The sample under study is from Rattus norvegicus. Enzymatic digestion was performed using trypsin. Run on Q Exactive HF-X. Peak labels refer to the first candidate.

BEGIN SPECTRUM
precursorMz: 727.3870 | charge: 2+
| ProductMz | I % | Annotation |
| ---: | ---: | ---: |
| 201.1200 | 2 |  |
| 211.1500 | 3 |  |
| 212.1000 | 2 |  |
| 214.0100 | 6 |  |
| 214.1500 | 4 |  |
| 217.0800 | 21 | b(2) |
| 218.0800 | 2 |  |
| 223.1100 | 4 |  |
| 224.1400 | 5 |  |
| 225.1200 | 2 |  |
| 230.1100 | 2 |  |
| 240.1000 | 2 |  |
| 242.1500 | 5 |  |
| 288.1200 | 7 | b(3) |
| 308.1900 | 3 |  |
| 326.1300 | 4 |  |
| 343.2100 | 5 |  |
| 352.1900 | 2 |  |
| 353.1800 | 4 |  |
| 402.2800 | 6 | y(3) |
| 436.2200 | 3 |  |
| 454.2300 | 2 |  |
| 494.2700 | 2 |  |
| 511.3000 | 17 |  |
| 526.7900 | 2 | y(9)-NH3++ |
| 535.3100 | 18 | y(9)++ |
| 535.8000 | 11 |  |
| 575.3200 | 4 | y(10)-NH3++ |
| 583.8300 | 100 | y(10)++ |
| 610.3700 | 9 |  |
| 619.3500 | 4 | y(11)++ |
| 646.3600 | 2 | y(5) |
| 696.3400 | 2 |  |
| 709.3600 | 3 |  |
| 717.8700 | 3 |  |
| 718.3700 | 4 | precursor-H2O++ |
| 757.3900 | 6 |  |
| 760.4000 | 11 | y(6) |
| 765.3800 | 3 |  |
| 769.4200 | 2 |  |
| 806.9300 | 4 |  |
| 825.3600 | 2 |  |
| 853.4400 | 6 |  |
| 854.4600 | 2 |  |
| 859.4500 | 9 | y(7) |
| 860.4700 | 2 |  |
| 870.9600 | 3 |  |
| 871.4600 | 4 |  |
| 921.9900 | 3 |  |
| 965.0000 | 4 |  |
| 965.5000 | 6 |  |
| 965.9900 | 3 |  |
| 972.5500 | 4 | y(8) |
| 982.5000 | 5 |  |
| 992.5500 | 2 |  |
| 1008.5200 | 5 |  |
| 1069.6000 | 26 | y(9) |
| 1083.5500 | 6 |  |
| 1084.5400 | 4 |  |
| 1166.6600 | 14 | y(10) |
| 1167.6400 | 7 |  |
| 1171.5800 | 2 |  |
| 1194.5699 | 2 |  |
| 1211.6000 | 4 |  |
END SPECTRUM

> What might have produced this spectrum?
  SEAPPLVNEDVKR - 99%

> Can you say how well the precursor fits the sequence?
Using the theoretical m/z of 727.3859, one obtains an error of +1.5 ppm.